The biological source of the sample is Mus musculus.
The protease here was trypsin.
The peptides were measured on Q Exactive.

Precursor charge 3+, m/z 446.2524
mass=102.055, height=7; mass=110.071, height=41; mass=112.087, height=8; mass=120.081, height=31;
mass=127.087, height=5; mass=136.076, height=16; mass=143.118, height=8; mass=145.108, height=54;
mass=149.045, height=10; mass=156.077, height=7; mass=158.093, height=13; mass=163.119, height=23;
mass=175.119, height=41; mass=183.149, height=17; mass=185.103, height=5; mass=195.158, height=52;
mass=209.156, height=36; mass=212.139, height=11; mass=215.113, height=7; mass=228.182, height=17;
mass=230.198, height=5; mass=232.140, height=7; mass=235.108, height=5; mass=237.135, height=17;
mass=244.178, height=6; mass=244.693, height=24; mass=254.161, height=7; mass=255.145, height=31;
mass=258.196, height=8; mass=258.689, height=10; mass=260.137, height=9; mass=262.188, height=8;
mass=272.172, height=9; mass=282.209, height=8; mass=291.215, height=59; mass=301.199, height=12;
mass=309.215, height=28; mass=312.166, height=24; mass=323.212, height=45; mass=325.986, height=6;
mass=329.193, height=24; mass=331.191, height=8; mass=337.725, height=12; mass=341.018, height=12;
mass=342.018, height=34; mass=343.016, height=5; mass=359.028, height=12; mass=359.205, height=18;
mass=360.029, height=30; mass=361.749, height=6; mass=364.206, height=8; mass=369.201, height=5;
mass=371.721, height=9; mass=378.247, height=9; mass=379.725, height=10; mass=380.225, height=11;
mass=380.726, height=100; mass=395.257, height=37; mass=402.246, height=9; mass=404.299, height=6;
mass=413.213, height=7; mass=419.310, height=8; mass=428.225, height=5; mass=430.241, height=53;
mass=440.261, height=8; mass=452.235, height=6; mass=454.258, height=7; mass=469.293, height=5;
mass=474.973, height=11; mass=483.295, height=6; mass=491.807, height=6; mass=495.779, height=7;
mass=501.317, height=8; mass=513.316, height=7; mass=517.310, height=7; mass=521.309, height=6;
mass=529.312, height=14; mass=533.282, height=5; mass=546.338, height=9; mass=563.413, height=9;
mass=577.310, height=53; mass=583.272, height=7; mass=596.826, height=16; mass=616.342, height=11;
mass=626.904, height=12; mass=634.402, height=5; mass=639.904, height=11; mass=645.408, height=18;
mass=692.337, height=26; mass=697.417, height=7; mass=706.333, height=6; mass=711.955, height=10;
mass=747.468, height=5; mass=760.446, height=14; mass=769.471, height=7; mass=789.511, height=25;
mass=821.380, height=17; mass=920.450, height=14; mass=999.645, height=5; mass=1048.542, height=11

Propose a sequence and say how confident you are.
1) (+144.10)-K(+144.10)VEDFTGPR (firm)

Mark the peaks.
* 102.055 = E immonium
* 112.087 = R-NH3 immonium
* 120.081 = F immonium
* 145.108 = cleaved tag
* 158.093 = y1-NH3
* 175.119 = y1
* 209.156 = b1++
* 254.161 = y2-H2O
* 255.145 = y2-NH3
* 258.689 = b2++
* 272.172 = y2
* 312.166 = y3-NH3
* 323.212 = b3++
* 329.193 = y3
* 371.721 = b4-H2O++
* 380.726 = b4++
* 413.213 = y4-NH3
* 430.241 = y4
* 454.258 = b5++
* 495.779 = b6-H2O++
* 577.310 = y5
* 692.337 = y6
* 760.446 = b4
* 821.380 = y7
* 920.450 = y8

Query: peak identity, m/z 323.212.
The ion b3++ gives the peak at m/z 323.212; it corresponds to the first 3 residues (KVE), charge 2+.

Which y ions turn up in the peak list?
y1, y2, y3, y4, y5, y6, y7 and y8.